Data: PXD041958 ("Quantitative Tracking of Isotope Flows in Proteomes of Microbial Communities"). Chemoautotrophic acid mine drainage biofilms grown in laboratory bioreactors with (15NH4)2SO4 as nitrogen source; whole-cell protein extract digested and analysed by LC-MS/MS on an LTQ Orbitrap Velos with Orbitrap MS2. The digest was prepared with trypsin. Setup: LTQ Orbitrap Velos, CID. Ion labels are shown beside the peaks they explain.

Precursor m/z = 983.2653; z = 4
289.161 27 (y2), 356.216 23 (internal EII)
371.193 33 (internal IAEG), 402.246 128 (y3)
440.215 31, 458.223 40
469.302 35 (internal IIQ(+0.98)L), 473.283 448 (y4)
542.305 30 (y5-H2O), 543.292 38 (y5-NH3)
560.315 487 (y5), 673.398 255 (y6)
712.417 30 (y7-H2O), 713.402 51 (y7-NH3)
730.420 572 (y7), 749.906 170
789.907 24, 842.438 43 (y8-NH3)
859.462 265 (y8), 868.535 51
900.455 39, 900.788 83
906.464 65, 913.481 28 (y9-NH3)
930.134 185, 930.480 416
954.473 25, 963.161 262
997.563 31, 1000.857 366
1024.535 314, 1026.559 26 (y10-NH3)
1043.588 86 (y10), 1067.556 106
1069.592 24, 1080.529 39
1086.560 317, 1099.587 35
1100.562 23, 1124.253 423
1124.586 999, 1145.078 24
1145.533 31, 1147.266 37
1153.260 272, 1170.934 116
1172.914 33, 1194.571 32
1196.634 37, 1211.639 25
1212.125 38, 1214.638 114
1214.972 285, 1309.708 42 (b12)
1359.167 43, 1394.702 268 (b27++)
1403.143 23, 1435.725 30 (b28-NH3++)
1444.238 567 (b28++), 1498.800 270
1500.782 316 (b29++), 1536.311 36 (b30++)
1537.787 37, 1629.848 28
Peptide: LGNQGLEEIIQ(+0.98)LPLSAEESSQLAHSAAVIAEGISALNR
Chance of being right: 70%
Alternative assignments: LGNQ(+0.98)GLEEIIQLPLSAEESSQLAHSAAVIAEGISALNR (confidence 5%)
Measured neutral mass: 3929.032 Da